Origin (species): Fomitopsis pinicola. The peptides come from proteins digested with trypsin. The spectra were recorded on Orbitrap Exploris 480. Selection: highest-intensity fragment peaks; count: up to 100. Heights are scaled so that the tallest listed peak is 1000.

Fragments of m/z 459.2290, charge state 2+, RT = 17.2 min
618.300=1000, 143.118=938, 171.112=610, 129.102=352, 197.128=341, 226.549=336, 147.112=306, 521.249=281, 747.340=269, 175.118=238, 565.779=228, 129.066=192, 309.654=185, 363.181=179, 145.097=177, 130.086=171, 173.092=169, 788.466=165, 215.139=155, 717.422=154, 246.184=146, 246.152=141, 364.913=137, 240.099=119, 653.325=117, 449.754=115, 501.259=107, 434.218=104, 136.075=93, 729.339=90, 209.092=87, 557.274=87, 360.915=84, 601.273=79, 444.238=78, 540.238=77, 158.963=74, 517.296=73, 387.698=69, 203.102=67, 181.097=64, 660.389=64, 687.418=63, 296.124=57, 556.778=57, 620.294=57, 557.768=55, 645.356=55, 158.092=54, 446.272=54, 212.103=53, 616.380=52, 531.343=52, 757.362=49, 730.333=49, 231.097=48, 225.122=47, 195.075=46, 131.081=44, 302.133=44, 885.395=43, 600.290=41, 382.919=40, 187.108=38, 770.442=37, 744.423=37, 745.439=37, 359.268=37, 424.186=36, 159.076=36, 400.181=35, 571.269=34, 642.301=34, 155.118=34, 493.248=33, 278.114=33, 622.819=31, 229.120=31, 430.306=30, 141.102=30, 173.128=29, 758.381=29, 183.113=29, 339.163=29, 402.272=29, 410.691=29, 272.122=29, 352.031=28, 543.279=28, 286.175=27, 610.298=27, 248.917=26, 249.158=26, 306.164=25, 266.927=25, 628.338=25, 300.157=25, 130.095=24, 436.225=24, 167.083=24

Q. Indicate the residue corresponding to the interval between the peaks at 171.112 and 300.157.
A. The spacing of 129.045 matches glutamate (E), whose residue mass is 129.043.

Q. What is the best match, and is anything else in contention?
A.
#1 AVEPSAGMR (99%)

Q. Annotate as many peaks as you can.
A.
ion	m/z
a2	143.118
y1-17	158.092
b2	171.112
y1	175.118
b3	300.157
y6^2	309.654
y3	363.181
y4	434.218
y5	521.249
y6-18	600.290
y6-17	601.273
y6	618.300
y7-18	729.339
y7	747.340

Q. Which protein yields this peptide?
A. S-adenosyl-L-methionine-dependent methyltransferase (DAEQUDRAFT_728759, A0A165P4M9, Daedalea quercina), residues 70 to 78 (other genes whose proteins hold it: 1).